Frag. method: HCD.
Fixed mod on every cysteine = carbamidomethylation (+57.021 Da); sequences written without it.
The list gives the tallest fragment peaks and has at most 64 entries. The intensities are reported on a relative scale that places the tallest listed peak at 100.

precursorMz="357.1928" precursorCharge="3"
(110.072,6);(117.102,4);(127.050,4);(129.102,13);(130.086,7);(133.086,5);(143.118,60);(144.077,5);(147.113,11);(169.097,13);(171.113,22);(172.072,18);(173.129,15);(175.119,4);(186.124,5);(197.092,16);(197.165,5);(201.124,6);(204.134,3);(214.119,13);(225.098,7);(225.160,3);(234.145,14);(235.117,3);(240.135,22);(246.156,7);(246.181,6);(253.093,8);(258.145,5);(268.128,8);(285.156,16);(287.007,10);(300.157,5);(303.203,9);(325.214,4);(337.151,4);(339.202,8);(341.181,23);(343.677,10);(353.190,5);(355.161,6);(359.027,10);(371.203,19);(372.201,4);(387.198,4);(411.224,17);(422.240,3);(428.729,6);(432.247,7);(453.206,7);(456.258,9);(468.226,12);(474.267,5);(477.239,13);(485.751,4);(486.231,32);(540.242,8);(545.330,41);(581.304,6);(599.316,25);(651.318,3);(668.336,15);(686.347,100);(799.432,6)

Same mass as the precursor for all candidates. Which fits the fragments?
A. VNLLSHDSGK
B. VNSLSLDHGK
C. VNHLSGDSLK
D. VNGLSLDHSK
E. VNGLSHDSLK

D, namely VNGLSLDHSK.

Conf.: 99%
Assignments:
m/z 147.113: y1
m/z 234.145: y2
m/z 371.203: y3
m/z 486.231: y4
m/z 599.316: y5
m/z 300.157: y5++
m/z 686.347: y6
m/z 343.677: y6++
m/z 799.432: y7
m/z 428.729: y8++
m/z 485.751: y9++
m/z 214.119: b2
m/z 129.102: y1-H2O
m/z 130.086: y1-NH3
m/z 353.190: y3-H2O
m/z 581.304: y5-H2O
m/z 668.336: y6-H2O
m/z 477.239: y9-NH3++
m/z 197.092: b2-NH3
m/z 186.124: a2
m/z 143.118: internal-GL-CO
m/z 144.077: internal-NG-CO
m/z 171.113: internal-GL
m/z 172.072: internal-NG
m/z 173.129: internal-LS-CO
m/z 201.124: internal-LS
m/z 225.098: internal-HS
m/z 240.135: internal-GLS-H2O
m/z 253.093: internal-DH
m/z 258.145: internal-GLS
m/z 285.156: internal-NGL
m/z 453.206: internal-SLDH
m/z 110.072: imm H